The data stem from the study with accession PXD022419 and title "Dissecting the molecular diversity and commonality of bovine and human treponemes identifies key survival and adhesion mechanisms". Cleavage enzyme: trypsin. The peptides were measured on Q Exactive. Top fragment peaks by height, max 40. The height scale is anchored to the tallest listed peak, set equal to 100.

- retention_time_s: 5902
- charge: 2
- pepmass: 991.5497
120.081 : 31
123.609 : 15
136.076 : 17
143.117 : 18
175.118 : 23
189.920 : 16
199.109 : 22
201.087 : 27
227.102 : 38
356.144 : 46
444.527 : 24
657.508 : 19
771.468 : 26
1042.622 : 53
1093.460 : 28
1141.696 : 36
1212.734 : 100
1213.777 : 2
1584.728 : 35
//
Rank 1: AETPEEIAVSIAAELIAVR (confidence 0.90)
Mods: none | Monoisotopic mass: 1981.0732 Da | Error: +5.9 ppm | Share of listed intensity explained: 65% | Residues the ladder does not order: A1-E2, T3-I7, S10-A12, A13-V18
Marked peaks: 175.118 y1, 199.109 TP internal, 201.087 b2, 227.102 PE internal, 356.144 PEE internal, 771.468 y7, 1042.622 y10, 1141.696 y11, 1212.734 y12